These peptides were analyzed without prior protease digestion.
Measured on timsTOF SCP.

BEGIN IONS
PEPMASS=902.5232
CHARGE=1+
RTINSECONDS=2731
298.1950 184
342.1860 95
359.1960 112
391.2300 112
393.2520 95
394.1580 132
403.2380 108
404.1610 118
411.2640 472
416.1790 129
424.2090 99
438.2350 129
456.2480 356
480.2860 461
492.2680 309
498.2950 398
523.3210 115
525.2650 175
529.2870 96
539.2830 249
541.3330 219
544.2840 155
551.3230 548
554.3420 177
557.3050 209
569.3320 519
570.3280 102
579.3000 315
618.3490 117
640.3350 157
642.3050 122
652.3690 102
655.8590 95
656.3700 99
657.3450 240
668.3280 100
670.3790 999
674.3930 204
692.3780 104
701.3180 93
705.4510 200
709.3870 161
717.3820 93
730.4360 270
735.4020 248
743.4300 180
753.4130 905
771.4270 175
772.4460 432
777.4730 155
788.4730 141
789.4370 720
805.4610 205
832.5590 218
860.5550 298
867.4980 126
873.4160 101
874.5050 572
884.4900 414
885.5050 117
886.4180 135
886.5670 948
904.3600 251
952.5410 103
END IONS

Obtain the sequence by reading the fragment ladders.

The precursor at m/z 902.5232, charge 1+, has a neutral mass of 901.516 Da.

In the y series, reading runs from the C-terminus and begins at water plus a proton (19.018):
y? 492.2680: +473.2502 = a stretch of undetermined residues
y? 579.3000: +87.0320 = S
y? 692.3780: +113.0780 = L/I
y? 789.4370: +97.0590 = P
The gap from the last y ion to the whole peptide (MH+) is 113.09, which corresponds to L/I

b series, read from the N-terminus, starting from a proton (1.007):
b? 411.2640: +410.2567 = a stretch of undetermined residues
b? 498.2950: +87.0310 = S
b? 569.3320: +71.0370 = A
b? 670.3790: +101.0470 = T
b? 771.4270: +101.0480 = T
Step from the final b ion to the whole peptide (MH+ - H2O): 113.09 = L/I

Match = LPISSATTI, mass (calc.) = 901.512 Da. The masses do not tell L from I, so that choice is not read from the ladders.

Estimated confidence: very strong
Annotated peaks:
| m/z | ion |
|---|---|
| 670.3790 | b7 |
| 753.4130 | b8-H2O |
| 789.4370 | y8 |
| 551.3230 | b6-H2O |
| 569.3320 | b6 |
| 411.2640 | b4 |
| 480.2860 | b5-H2O |
| 498.2950 | b5 |
| 456.2480 | internal PISSA |
| 579.3000 | y6 |
| 492.2680 | y5 |
| 541.3330 | a6 |
| 743.4300 | a8 |
| 771.4270 | b8 |
| 359.1960 | internal ISSA |
| 692.3780 | y7 |
| 570.3280 | b6 M+1 |
| 652.3690 | b7-H2O |
| 393.2520 | b4-H2O |